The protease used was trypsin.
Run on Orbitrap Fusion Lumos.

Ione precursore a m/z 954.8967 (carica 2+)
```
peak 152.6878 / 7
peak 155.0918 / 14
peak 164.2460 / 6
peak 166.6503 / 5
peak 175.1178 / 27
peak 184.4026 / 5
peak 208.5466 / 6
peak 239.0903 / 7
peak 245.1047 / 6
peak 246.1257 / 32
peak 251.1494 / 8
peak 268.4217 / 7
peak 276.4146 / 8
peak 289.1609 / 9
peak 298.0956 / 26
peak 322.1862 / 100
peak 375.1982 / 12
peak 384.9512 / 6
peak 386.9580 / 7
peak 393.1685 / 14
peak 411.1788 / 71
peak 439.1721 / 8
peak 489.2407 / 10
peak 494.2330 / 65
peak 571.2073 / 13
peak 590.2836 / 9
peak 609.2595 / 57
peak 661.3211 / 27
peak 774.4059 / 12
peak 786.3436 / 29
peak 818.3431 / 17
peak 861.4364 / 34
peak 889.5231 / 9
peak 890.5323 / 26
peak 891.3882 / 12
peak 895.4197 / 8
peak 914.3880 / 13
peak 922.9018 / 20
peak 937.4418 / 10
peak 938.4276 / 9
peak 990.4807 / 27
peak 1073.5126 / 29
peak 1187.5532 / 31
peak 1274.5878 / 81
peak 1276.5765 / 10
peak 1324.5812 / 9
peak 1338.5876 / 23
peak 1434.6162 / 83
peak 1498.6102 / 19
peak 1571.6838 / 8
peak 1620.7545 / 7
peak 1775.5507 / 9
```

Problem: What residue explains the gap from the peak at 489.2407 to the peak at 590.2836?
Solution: Gap: 101.0429 | Match: threonine (T) | Residue mass: 101.0477

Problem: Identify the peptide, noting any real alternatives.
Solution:
* C(cam)LHC(cam)SNM(ox)ESLATNAER: 0.99

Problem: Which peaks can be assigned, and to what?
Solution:
1434.62	y13-CH4SO
1274.59	y12-CH4SO
411.18	b3
861.44	y8
246.13	a2
1187.55	y11-CH4SO
1073.51	y10-CH4SO
786.34	y14-CH4SO^2
175.12	y1
661.32	y6
990.48	y9
1338.59	y12
922.90	precursor-CH4SO^2
1498.61	y13
818.34	y14^2
393.17	b3-H2O
571.21	b4
375.20	y3
774.41	y7
489.24	y4
590.28	y5
1571.68	y14-CH4SO

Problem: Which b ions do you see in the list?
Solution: b3 and b4.

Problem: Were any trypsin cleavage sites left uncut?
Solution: Zero.